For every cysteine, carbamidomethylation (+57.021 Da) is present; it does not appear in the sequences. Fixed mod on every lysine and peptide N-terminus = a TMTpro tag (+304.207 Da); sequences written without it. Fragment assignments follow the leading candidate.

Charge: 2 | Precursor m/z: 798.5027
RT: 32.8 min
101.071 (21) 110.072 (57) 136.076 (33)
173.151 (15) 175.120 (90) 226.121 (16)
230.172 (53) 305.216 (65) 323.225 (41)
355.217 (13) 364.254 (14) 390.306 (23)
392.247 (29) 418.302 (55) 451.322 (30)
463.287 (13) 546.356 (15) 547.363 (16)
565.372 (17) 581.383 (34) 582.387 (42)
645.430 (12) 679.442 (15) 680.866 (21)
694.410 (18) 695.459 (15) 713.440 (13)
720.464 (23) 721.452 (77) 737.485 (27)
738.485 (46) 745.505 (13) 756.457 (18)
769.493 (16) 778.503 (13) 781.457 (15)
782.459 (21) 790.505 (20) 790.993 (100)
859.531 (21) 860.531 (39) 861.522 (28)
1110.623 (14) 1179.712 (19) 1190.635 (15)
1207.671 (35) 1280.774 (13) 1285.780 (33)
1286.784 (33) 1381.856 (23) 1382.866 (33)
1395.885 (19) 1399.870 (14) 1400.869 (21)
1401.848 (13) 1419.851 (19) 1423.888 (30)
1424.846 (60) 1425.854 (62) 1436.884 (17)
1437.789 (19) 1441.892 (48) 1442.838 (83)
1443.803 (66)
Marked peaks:
ion	m/z
y1	175.120
y5	581.383
y6	737.485
b1	418.302
b2	546.356
b3	645.430
b5	859.531
y6-NH3	720.464
a1	390.306
immonium Q	101.071
cleaved tag	305.216
Likeliest peptide: LQVVDRPLPVR
Chance of being right: 99%
PTMs: only the fixed ones
Formula: C66[13C]7H127N19[15N]2O18
Intensity explained: 20%
Cleavages seen: 6 of 10
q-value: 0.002
From protein: Fatty acid synthase (Fasn, P19096)
Protein positions: 374-384
Taxon: Mus musculus
Observed mass: 1594.991 Da

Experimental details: The sample originates from Mus musculus. Recorded for this sample: material: medial prefrontal cortex. Protein digestion was performed with trypsin. MS used: Orbitrap Fusion Lumos.